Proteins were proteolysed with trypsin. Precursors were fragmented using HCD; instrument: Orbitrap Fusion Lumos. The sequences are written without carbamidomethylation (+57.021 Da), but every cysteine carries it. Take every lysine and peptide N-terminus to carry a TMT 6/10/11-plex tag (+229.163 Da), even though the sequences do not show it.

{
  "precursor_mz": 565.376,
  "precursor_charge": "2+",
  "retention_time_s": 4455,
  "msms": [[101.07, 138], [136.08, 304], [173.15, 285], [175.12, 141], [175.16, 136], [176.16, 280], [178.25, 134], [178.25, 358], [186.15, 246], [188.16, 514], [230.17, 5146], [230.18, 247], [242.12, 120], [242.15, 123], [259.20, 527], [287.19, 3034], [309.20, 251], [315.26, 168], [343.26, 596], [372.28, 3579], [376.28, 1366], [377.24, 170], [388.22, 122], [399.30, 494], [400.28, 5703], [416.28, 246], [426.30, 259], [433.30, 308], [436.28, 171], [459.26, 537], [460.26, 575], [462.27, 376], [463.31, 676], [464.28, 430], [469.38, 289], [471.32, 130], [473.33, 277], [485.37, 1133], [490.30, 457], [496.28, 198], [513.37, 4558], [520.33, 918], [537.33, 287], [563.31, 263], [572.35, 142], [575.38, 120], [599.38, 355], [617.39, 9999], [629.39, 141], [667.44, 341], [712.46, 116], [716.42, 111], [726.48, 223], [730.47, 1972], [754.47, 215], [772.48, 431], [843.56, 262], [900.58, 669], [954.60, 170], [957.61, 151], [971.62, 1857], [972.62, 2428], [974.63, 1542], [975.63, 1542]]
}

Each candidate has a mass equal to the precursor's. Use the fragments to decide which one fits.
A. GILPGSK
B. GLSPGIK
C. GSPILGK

Answer: A
Ion matches (b and y): 12 for A, 6 for B and 5 for C.

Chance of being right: 0.99
Fragment matches: 230.17: cleaved tag | 242.12: PGS internal | 259.20: a1+ | 287.19: b1+ | 309.20: y4++ | 372.28: a2+ | 376.28: y1+ | 400.28: b2+ | 463.31: y2+ | 485.37: a3+ | 513.37: b3+ | 520.33: y3+ | 599.38: y4-H2O+ | 617.39: y4+ | 667.44: b5+ | 712.46: y5-H2O+ | 726.48: a6+ | 730.47: y5+ | 754.47: b6+ | 843.56: y6+